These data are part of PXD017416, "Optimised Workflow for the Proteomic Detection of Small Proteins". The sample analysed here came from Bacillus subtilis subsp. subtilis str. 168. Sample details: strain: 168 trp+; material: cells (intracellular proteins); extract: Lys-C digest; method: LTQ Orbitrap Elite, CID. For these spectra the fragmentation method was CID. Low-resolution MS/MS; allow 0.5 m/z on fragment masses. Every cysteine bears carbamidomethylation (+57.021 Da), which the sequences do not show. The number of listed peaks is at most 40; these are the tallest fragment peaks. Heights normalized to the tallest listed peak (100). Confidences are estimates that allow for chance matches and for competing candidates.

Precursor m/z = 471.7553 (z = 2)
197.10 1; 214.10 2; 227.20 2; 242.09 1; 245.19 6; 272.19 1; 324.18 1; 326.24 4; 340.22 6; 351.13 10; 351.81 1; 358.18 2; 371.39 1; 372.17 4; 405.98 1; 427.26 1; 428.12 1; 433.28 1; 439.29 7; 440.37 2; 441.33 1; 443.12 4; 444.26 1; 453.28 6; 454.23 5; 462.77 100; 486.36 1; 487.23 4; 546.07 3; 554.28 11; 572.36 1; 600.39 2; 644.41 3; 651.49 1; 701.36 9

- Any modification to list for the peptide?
  The answer is no.

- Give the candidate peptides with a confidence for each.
  QIFDIHGL
Conf.: 0.99

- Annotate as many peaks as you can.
  214.10  a2
326.24  y3
351.13  y6++
372.17  b3-NH3
439.29  y4
440.37  y4 isotope
462.77  p-H2O++
487.23  b4-NH3
554.28  y5
600.39  b5-NH3
701.36  y6

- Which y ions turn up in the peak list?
  y3, y4, y5 and y6.

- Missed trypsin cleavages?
  Zero.